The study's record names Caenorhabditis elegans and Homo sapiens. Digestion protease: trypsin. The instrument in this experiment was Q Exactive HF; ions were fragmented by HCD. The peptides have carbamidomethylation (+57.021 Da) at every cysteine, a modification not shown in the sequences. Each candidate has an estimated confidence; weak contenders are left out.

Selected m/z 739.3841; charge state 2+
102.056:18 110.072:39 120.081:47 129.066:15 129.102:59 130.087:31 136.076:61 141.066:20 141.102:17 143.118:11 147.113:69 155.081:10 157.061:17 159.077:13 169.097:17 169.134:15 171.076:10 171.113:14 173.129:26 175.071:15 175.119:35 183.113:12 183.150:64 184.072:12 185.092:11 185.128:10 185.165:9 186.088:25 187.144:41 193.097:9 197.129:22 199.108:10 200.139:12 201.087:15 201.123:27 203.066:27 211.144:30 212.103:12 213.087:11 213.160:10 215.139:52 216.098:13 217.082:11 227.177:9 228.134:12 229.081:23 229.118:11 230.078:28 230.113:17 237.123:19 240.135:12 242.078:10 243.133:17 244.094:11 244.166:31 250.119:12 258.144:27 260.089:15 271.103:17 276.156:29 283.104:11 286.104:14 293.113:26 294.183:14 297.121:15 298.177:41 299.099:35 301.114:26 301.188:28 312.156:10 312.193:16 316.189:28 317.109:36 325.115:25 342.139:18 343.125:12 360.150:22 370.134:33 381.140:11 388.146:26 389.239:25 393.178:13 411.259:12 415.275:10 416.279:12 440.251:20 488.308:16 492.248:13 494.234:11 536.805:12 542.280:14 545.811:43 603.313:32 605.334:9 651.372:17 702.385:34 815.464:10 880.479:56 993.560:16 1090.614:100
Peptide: SDGGAPITQYVIEK
Confidence: confident, 99%
Alternatives: none in contention
Chemical formula: C65H104N16O23
Calculated mass: 1476.7460 Da
Error: +5.2 ppm
Cleavages seen: 11 of 13
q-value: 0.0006
Neutral mass: 1476.754 Da
Identified fragments: imm. E at 102.056 | y1-H2O at 129.102 | y1-NH3 at 130.087 | imm. Y at 136.076 | y1 at 147.113 | a2 at 175.071 | internal GGA at 186.088 | b2 at 203.066 | internal DGG at 230.078 | b3-H2O at 242.078 | y2-H2O at 258.144 | b3 at 260.089 | y2 at 276.156 | internal PIT-H2O at 294.183 | b4-H2O at 299.099 | internal DGGA at 301.114 | internal PIT at 312.193 | b4 at 317.109 | a5 at 360.150 | b5-H2O at 370.134 | b5 at 388.146 | y3 at 389.239 | internal TQY at 393.178 | internal PITQ at 440.251 | y4 at 488.308 | internal TQYV at 492.248 | y9-H2O^2+ at 536.805 | y9^2+ at 545.811 | internal PITQY at 603.313 | y5 at 651.372 | internal PITQYV at 702.385 | y7 at 880.479 | y8 at 993.560 | y9 at 1090.614